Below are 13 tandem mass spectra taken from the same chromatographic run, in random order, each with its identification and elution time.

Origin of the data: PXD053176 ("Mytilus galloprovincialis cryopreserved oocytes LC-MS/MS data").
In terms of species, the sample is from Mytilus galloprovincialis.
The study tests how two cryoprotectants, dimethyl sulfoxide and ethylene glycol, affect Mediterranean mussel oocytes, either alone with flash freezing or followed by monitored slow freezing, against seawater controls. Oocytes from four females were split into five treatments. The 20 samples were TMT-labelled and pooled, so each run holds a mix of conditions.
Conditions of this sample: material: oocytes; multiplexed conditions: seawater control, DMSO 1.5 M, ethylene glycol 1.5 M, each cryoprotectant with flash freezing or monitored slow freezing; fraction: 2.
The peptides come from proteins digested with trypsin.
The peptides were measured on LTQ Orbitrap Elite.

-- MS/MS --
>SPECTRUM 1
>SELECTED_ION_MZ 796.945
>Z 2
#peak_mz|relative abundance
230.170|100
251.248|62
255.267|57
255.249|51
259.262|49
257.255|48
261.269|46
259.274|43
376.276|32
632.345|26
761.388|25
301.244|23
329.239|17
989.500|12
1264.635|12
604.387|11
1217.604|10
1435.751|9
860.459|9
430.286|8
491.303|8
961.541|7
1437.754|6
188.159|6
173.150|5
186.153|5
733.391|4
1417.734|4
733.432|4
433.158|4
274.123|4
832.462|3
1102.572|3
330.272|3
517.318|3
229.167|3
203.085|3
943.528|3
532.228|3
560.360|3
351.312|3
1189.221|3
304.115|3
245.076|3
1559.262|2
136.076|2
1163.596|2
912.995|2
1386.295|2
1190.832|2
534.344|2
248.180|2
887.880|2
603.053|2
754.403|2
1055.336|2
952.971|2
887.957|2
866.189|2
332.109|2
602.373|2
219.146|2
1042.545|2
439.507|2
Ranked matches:
  [TMT6plex]-VTSDEVELDK[TMT6plex], very high, 99%
Peak assignments:
* 230.170 = intact tag
* 301.244 = a1+
* 304.115 = internal-TSD
* 329.239 = b1+
* 332.109 = internal-SDE
* 376.276 = y1+
* 430.286 = b2+
* 433.158 = internal-TSDE
* 491.303 = y2+
* 517.318 = b3+
* 604.387 = y3+
* 632.345 = b4+
* 733.391 = a5+
* 733.432 = y4+
* 761.388 = b5+
* 832.462 = a6+
* 860.459 = b6+
* 943.528 = y6-H2O+
* 961.541 = y6+
* 989.500 = b7+
* 1163.596 = y8+
* 1217.604 = b9+
* 1264.635 = y9+
RT (min): 103.0

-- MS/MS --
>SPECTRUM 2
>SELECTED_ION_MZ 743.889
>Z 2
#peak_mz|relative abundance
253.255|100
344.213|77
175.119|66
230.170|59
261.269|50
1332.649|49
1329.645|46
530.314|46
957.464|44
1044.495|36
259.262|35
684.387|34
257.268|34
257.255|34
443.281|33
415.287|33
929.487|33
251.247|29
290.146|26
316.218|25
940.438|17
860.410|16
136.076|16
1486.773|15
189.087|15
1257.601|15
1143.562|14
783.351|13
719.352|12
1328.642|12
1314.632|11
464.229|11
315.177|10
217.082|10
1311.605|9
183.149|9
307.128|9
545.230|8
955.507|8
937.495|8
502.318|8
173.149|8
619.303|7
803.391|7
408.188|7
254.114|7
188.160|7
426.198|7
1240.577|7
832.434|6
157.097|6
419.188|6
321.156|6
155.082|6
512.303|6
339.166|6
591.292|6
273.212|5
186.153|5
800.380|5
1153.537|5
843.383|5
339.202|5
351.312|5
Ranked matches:
  [TMT6plex]-NVSPGPSSIEDR, very high, 99%
Peak assignments:
* 155.082 = internal-PG
* 175.119 = y1+
* 230.170 = intact tag
* 290.146 = y2+
* 316.218 = a1+
* 339.166 = internal-SPGP
* 344.213 = b1+
* 415.287 = a2+
* 419.188 = y3+
* 426.198 = internal-PGPSS
* 443.281 = b2+
* 502.318 = a3+
* 512.303 = b3-H2O+
* 530.314 = b3+
* 619.303 = y5+
* 684.387 = b5+
* 803.391 = y7+
* 843.383 = y8-NH3+
* 860.410 = y8+
* 937.495 = b8-H2O+
* 940.438 = y9-NH3+
* 955.507 = b8+
* 957.464 = y9+
* 1044.495 = y10+
* 1143.562 = y11+
* 1486.773 = parent+
RT (min): 75.0

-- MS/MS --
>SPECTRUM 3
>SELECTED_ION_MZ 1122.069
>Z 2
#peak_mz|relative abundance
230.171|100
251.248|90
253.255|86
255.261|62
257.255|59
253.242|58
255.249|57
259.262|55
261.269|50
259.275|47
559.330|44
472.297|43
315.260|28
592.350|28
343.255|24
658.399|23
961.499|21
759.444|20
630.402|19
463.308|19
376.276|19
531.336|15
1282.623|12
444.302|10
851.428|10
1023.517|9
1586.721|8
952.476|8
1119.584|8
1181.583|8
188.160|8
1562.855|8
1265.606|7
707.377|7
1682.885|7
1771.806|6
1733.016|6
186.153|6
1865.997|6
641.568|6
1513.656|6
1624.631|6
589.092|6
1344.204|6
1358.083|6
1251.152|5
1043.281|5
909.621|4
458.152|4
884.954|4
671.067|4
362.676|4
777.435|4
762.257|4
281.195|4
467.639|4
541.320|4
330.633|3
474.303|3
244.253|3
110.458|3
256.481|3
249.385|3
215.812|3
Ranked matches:
  [TMT6plex]-LESVTSDTGTATSGDESK[TMT6plex], very high, 99%
Peak assignments:
* 230.171 = intact tag
* 315.260 = a1+
* 343.255 = b1+
* 376.276 = y1+
* 444.302 = a2+
* 463.308 = y2+
* 472.297 = b2+
* 531.336 = a3+
* 541.320 = b3-H2O+
* 559.330 = b3+
* 592.350 = y3+
* 630.402 = a4+
* 658.399 = b4+
* 707.377 = y4+
* 759.444 = b5+
* 851.428 = y6+
* 952.476 = y7+
* 961.499 = b7+
* 1023.517 = y8+
* 1119.584 = b9+
* 1181.583 = y10+
* 1265.606 = y11-NH3+
* 1282.623 = y11+
RT (min): 96.6

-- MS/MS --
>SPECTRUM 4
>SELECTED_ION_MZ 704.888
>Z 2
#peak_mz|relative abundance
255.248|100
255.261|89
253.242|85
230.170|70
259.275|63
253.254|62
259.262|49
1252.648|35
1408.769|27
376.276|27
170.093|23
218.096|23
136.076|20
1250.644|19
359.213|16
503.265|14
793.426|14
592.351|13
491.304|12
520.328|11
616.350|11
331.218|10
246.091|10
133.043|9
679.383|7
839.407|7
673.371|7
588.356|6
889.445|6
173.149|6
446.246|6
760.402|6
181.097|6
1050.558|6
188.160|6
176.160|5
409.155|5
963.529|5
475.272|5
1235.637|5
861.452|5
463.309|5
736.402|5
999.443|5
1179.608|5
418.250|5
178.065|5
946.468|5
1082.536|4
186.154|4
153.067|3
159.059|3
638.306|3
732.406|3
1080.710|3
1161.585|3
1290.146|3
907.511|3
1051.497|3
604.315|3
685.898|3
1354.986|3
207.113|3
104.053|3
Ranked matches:
  [TMT6plex]-ESGLGSEGSK[TMT6plex], very high, 99%
Peak assignments:
* 230.170 = intact tag
* 331.218 = a1+
* 359.213 = b1+
* 376.276 = y1+
* 418.250 = a2+
* 446.246 = b2+
* 463.309 = y2+
* 475.272 = a3+
* 503.265 = b3+
* 520.328 = y3+
* 588.356 = a4+
* 616.350 = b4+
* 673.371 = b5+
* 732.406 = a6+
* 736.402 = y5+
* 760.402 = b6+
* 793.426 = y6+
* 861.452 = a7+
* 889.445 = b7+
* 946.468 = b8+
* 963.529 = y8+
* 1050.558 = y9+
* 1408.769 = parent+
RT (min): 67.0

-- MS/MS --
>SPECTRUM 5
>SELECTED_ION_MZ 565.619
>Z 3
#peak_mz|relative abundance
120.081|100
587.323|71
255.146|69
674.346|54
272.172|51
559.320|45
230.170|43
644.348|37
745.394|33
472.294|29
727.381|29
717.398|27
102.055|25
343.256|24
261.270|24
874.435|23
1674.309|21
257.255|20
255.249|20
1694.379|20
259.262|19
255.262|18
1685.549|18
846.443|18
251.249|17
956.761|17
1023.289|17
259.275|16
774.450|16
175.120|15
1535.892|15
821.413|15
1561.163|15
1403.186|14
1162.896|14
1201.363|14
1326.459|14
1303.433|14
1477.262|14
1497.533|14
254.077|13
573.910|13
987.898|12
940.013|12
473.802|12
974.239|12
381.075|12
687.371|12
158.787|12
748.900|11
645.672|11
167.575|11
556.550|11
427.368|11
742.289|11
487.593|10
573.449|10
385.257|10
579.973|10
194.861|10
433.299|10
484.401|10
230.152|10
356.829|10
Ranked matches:
  [TMT6plex]-LEDGTEFDSSIPR, very high, 99%
Peak assignments:
* 102.055 = E immonium
* 120.081 = F immonium
* 175.120 = y1+
* 230.170 = intact tag
* 255.146 = y2-NH3+
* 272.172 = y2+
* 343.256 = b1+
* 385.257 = y3+
* 472.294 = b2+
* 559.320 = y5+
* 587.323 = b3+
* 644.348 = b4+
* 674.346 = y6+
* 717.398 = a5+
* 727.381 = b5-H2O+
* 745.394 = b5+
* 821.413 = y7+
* 846.443 = a6+
* 874.435 = b6+
RT (min): 118.9

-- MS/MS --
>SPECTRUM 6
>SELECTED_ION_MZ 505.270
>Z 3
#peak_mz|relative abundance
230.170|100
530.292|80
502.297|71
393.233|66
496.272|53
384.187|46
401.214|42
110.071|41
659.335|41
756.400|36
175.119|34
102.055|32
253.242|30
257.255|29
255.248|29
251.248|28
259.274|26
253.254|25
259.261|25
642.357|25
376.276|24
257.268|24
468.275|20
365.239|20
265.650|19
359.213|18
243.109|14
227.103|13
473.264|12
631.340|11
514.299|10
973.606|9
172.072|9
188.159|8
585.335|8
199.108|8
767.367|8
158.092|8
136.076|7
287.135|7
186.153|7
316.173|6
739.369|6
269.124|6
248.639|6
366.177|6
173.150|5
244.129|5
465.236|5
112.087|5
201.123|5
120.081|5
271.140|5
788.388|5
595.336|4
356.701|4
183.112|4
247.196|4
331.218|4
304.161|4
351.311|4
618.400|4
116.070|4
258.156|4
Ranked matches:
  [TMT6plex]-YHEVNGALPER, very high, 99%
Peak assignments:
* 102.055 = E immonium
* 110.071 = H immonium
* 112.087 = R-NH3 immonium
* 136.076 = Y immonium
* 158.092 = y1-NH3+
* 172.072 = internal-NG
* 175.119 = y1+
* 199.108 = internal-PE-CO
* 227.103 = internal-PE
* 230.170 = intact tag
* 243.109 = internal-NGA
* 265.650 = b2++
* 271.140 = internal-VNG
* 287.135 = y2-NH3+
* 304.161 = y2+
* 365.239 = a1+
* 366.177 = internal-HEV
* 384.187 = y3-NH3+
* 393.233 = b1+
* 401.214 = y3+
* 465.236 = b6++
* 502.297 = a2+
* 514.299 = y4+
* 530.292 = b2+
* 585.335 = y5+
* 631.340 = a3+
* 642.357 = y6+
* 659.335 = b3+
* 739.369 = y7-NH3+
* 756.400 = y7+
RT (min): 68.8

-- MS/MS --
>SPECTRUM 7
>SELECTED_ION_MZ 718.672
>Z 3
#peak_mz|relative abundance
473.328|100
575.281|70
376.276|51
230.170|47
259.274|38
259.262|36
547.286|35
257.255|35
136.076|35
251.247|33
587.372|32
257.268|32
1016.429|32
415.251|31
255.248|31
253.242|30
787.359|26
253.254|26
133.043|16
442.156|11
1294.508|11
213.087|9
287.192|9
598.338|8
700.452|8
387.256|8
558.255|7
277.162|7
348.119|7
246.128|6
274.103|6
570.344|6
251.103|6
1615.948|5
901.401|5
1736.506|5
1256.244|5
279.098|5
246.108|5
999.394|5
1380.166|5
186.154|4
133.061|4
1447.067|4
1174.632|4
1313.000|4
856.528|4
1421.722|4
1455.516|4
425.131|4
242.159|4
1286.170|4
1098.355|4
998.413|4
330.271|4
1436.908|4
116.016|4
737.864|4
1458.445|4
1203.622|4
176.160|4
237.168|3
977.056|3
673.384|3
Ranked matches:
  [TMT6plex]-GQC[Carbamidomethyl]PDNDYDC[Carbamidomethyl]INPK[TMT6plex], very high, 99%
Peak assignments:
* 133.043 = C(cam) immonium
* 136.076 = Y immonium
* 213.087 = internal-PD
* 230.170 = intact tag
* 237.168 = y2++
* 251.103 = internal-DY-CO
* 279.098 = internal-DY
* 287.192 = b1+
* 376.276 = y1+
* 387.256 = a2+
* 415.251 = b2+
* 442.156 = internal-PDND
* 473.328 = y2+
* 547.286 = a3+
* 558.255 = b3-NH3+
* 570.344 = y3-NH3+
* 575.281 = b3+
* 587.372 = y3+
* 700.452 = y4+
* 787.359 = b5+
* 901.401 = b6+
* 998.413 = b7-H2O+
* 999.394 = b7-NH3+
* 1016.429 = b7+
* 1294.508 = b9+
RT (min): 92.1

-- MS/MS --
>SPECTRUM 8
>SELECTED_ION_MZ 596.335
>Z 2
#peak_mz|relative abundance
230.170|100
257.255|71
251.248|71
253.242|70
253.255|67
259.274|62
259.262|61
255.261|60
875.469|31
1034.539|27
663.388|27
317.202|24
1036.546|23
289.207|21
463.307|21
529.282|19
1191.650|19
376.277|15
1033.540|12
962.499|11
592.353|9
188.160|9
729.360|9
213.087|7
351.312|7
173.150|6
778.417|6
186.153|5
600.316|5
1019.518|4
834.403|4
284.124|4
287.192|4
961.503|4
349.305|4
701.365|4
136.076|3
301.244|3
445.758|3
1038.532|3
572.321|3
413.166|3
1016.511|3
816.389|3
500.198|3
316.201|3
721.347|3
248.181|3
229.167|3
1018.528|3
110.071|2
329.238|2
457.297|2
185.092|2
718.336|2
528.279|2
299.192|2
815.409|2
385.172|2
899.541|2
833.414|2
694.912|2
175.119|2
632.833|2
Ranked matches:
  [TMT6plex]-SPDAESK[TMT6plex], very high, 99%
Peak assignments:
* 230.170 = intact tag
* 289.207 = a1+
* 317.202 = b1+
* 376.277 = y1+
* 463.307 = y2+
* 529.282 = b3+
* 572.321 = a4+
* 592.353 = y3+
* 600.316 = b4+
* 663.388 = y4+
* 701.365 = a5+
* 729.360 = b5+
* 778.417 = y5+
* 816.389 = b6+
* 875.469 = y6+
RT (min): 53.3

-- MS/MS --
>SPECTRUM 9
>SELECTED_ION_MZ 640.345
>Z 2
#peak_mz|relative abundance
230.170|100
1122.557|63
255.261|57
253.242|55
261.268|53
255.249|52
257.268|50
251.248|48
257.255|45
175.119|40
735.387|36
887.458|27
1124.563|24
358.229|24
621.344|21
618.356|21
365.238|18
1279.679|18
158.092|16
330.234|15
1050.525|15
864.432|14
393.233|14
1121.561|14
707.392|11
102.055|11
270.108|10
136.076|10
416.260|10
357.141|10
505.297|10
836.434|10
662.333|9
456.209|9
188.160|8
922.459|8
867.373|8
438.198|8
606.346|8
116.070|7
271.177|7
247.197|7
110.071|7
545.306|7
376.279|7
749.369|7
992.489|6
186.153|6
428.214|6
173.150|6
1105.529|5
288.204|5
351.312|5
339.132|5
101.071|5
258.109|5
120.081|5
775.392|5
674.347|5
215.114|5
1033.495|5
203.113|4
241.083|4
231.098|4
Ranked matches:
  [TMT6plex]-QFTEEQLR, very high, 99%
Peak assignments:
* 101.071 = Q immonium
* 102.055 = E immonium
* 120.081 = F immonium
* 158.092 = y1-NH3+
* 175.119 = y1+
* 230.170 = intact tag
* 271.177 = y2-NH3+
* 288.204 = y2+
* 330.234 = a1+
* 358.229 = b1+
* 416.260 = y3+
* 505.297 = b2+
* 545.306 = y4+
* 606.346 = b3+
* 674.347 = y5+
* 707.392 = a4+
* 735.387 = b4+
* 775.392 = y6+
* 836.434 = a5+
* 864.432 = b5+
* 922.459 = y7+
* 992.489 = b6+
* 1279.679 = parent+
RT (min): 83.8

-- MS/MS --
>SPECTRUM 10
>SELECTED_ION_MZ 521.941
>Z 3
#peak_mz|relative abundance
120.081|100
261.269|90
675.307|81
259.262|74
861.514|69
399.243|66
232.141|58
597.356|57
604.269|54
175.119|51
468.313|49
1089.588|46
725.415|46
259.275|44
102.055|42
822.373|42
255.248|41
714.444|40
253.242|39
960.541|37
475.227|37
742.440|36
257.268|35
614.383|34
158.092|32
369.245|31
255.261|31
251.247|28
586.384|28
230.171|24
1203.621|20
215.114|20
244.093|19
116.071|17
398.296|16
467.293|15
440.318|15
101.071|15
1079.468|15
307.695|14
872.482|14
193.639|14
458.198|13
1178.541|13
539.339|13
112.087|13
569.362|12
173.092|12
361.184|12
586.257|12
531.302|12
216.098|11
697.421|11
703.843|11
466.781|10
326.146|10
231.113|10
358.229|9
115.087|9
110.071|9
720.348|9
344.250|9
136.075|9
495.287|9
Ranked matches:
  [TMT6plex]-RVEQFAENEGR, very high, 99%
Peak assignments:
* 101.071 = Q immonium
* 102.055 = E immonium
* 112.087 = R-NH3 immonium
* 120.081 = F immonium
* 158.092 = y1-NH3+
* 175.119 = y1+
* 193.639 = b1++
* 215.114 = y2-NH3+
* 216.098 = internal-EN-CO
* 230.171 = intact tag
* 232.141 = y2+
* 244.093 = internal-EN
* 307.695 = b3++
* 361.184 = y3+
* 458.198 = y4-NH3+
* 468.313 = b2-NH3+
* 475.227 = y4+
* 586.257 = y5-H2O+
* 586.384 = a3+
* 597.356 = b3-NH3+
* 604.269 = y5+
* 614.383 = b3+
* 675.307 = y6+
* 714.444 = a4+
* 725.415 = b4-NH3+
* 742.440 = b4+
* 822.373 = y7+
* 872.482 = b5-NH3+
* 960.541 = b6+
* 1079.468 = y9+
* 1089.588 = b7+
* 1178.541 = y10+
* 1203.621 = b8+
RT (min): 65.2

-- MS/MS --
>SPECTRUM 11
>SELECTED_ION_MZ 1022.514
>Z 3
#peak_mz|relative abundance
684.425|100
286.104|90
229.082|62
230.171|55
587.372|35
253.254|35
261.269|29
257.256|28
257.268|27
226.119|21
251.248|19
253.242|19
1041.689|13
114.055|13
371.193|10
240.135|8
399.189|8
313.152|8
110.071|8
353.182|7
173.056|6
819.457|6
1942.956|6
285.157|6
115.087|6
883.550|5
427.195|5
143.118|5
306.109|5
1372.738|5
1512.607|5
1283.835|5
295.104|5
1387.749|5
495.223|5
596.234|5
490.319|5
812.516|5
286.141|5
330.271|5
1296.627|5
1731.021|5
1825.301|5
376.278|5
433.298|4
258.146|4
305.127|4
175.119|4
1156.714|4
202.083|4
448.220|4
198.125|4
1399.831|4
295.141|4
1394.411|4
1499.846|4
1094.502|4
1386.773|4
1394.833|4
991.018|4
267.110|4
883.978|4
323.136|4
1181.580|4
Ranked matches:
  [Acetyl]-ADGINPQSNFVDEHLDDDK[TMT6plex]PPGGK[TMT6plex], very high, 99%
Peak assignments:
* 110.071 = H immonium
* 114.055 = b1+
* 173.056 = internal-DG
* 198.125 = internal-PQ-CO
* 202.083 = internal-SN
* 226.119 = internal-PQ
* 229.082 = b2+
* 230.171 = intact tag
* 267.110 = internal-EH
* 285.157 = internal-GIN
* 286.104 = b3+
* 286.141 = internal-DGI
* 295.141 = internal-PQS-H2O
* 313.152 = internal-PQS
* 371.193 = a4+
* 376.278 = y1+
* 399.189 = b4+
* 427.195 = internal-NPQS
* 433.298 = y2+
* 448.220 = internal-SNFV
* 490.319 = y3+
* 495.223 = b5-H2O+
* 587.372 = y4+
* 684.425 = y5+
* 1041.689 = y6+
* 1156.714 = y7+
* 1386.773 = y9+
* 1499.846 = y10+
RT (min): 122.4

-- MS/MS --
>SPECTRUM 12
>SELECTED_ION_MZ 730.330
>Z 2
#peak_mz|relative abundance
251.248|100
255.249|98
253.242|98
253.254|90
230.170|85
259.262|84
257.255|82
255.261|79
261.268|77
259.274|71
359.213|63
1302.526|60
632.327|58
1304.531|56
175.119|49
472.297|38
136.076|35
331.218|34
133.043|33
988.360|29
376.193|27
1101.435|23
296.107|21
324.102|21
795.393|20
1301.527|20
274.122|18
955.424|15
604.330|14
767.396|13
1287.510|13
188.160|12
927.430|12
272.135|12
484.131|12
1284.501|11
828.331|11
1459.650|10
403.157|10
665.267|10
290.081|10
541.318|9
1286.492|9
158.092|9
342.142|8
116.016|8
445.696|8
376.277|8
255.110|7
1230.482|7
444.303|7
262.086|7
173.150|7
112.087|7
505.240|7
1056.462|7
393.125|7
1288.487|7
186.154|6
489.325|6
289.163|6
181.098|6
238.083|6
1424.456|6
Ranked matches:
  [TMT6plex]-EIC[Carbamidomethyl]YC[Carbamidomethyl]ESNR, very high, 99%
Peak assignments:
* 112.087 = R-NH3 immonium
* 133.043 = C(cam) immonium
* 136.076 = Y immonium
* 158.092 = y1-NH3+
* 175.119 = y1+
* 230.170 = intact tag
* 272.135 = y2-NH3+
* 289.163 = y2+
* 331.218 = a1+
* 359.213 = b1+
* 376.193 = y3+
* 444.303 = a2+
* 472.297 = b2+
* 484.131 = internal-C[Carbamidomethyl]YC[Carbamidomethyl]
* 505.240 = y4+
* 604.330 = a3+
* 632.327 = b3+
* 665.267 = y5+
* 767.396 = a4+
* 795.393 = b4+
* 828.331 = y6+
* 927.430 = a5+
* 955.424 = b5+
* 988.360 = y7+
* 1101.435 = y8+
* 1459.650 = parent+
RT (min): 71.2

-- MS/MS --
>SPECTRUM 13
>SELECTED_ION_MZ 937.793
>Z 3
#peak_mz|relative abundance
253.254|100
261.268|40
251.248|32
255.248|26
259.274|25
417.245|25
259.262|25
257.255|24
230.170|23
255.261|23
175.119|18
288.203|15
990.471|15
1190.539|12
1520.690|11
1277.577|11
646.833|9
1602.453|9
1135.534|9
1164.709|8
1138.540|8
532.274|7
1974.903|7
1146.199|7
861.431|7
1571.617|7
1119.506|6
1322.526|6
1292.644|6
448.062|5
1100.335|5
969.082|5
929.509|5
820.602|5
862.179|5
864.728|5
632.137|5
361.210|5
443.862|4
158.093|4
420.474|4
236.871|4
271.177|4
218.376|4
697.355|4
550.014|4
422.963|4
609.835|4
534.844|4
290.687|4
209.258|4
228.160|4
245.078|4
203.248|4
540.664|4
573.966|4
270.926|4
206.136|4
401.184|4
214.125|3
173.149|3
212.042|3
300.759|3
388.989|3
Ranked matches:
  [TMT6plex]-MNK[TMT6plex]TEDDELSAEELSEDEIR, very high, 99%
Peak assignments:
* 158.093 = y1-NH3+
* 175.119 = y1+
* 230.170 = intact tag
* 271.177 = y2-NH3+
* 288.203 = y2+
* 361.210 = b1+
* 417.245 = y3+
* 532.274 = y4+
* 646.833 = b7++
* 861.431 = y7+
* 990.471 = y8+
* 1119.506 = y9+
* 1190.539 = y10+
* 1277.577 = y11+
* 1292.644 = b7+
RT (min): 117.9